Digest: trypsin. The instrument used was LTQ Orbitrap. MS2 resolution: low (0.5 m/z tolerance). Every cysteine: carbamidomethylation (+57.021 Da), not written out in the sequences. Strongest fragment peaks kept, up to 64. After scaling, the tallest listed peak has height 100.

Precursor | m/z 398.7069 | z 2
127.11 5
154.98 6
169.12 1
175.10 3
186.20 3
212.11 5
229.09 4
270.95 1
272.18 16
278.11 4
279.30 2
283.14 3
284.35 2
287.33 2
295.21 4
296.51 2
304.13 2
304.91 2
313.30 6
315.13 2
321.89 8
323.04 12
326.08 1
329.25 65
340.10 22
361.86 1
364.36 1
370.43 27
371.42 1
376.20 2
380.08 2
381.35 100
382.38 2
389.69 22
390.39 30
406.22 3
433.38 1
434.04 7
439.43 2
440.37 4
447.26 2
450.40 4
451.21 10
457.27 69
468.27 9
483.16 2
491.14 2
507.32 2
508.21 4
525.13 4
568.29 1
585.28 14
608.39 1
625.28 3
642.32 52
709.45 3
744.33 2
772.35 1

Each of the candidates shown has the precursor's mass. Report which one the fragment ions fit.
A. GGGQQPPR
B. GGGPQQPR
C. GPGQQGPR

Result: C, GPGQQGPR. Totals of matched b and y ions: 6 for A, 6 for B and 14 for C.

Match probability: 99%
Ion assignments: 175.10 = y1 | 272.18 = y2 | 329.25 = y3 | 457.27 = y4 | 229.09 = y4++ | 585.28 = y5 | 642.32 = y6 | 321.89 = y6++ | 370.43 = y7++ | 154.98 = b2 | 212.11 = b3 | 340.10 = b4 | 468.27 = b5 | 525.13 = b6 | 625.28 = y6-NH3 | 323.04 = b4-NH3 | 451.21 = b5-NH3 | 507.32 = b6-H2O | 508.21 = b6-NH3 | 127.11 = a2 | 389.69 = prec-H2O++